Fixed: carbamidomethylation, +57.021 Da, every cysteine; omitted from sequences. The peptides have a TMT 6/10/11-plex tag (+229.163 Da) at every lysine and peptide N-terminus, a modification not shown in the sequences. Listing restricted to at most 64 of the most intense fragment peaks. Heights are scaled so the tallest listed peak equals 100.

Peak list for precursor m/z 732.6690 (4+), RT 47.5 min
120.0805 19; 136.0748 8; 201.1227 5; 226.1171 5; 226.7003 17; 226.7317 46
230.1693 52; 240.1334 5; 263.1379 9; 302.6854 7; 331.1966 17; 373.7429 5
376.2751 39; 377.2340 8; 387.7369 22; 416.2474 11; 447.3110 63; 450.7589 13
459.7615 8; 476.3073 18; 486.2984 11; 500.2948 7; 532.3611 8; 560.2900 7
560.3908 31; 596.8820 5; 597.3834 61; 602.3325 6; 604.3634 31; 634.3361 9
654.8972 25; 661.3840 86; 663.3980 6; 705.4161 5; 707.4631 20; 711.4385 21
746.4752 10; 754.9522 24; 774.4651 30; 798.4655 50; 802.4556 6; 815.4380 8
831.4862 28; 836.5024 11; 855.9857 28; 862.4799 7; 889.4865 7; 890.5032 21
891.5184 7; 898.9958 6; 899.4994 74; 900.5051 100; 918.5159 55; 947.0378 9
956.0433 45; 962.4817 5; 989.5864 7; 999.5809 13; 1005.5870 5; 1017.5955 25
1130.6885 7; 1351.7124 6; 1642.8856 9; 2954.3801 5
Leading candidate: FVQGLGSVLSDSSLDKEFIAK
P(correct): 99%
Modified residues: only the fixed ones | Formula: C125[13C]12H222N27[15N]3O39 | Measured neutral mass: 2926.647 Da | Order not shown by the fragments: none
Identified fragments: 900.5051 [b7-H2O]; 661.3840 [b4]; 899.4994 [y12(2+)]; 447.3110 [y2]; 597.3834 [y6(2+)]; 918.5159 [b7]; 230.1693 [tag ion]; 798.4655 [y10(2+)]; 956.0433 [y13(2+)]; 376.2751 [y1]; 604.3634 [b3]; 560.3908 [y3]; 774.4651 [b5]; 831.4862 [b6]; 855.9857 [y11(2+)]; 1017.5955 [b8]; 654.8972 [y7(2+)]; 754.9522 [y9(2+)]; 711.4385 [y8(2+)]; 890.5032 [y12-H2O(2+)]; 707.4631 [y4]; 120.0805 [Imm-F]; 476.3073 [b2]; 999.5809 [b8-H2O]; 836.5024 [y5]; 746.4752 [a5]; 947.0378 [y13-H2O(2+)]; 377.2340 [b1]; 989.5864 [a8]; 1130.6885 [b9]; 602.3325 [int DKE]; 201.1227 [int LS]; 1005.5870 [y14(2+)]

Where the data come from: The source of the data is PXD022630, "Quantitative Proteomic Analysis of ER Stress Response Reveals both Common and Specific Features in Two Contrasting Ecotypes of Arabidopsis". Species of origin: Arabidopsis thaliana. Conditions of this sample: material: whole seedlings. Enzyme: trypsin. Fragmentation was carried out by HCD, with Q Exactive as the instrument.